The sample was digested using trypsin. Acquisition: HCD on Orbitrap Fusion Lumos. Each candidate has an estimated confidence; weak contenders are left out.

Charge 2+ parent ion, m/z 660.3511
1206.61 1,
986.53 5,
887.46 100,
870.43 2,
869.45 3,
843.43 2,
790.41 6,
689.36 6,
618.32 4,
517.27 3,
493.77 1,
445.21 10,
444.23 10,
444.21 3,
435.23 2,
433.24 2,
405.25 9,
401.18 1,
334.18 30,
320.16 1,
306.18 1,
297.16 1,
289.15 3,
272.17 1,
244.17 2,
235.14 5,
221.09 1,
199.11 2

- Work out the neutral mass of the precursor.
  By the relation M = (m/z − 1.00728) × 2, M is 1318.688 Da.

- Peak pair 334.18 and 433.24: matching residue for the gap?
  Observed 99.06, residue mass 99.07, matched to valine (V).

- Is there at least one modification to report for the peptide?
  No modifications to list.

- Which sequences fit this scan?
  LGYVPTATSASPR [confident]

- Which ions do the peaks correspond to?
  m/z 199.11: internal PT
m/z 221.09: internal GY
m/z 272.17: y2
m/z 306.18: a3
m/z 320.16: internal GYV
m/z 334.18: b3
m/z 405.25: a4
m/z 433.24: b4
m/z 435.23: y9-H2O^2
m/z 444.23: y9^2
m/z 493.77: y10^2
m/z 517.27: y5
m/z 618.32: y6
m/z 689.36: y7
m/z 790.41: y8
m/z 869.45: y9-H2O
m/z 870.43: y9-NH3
m/z 887.46: y9
m/z 986.53: y10
m/z 1206.61: y12

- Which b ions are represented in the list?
  b3 and b4.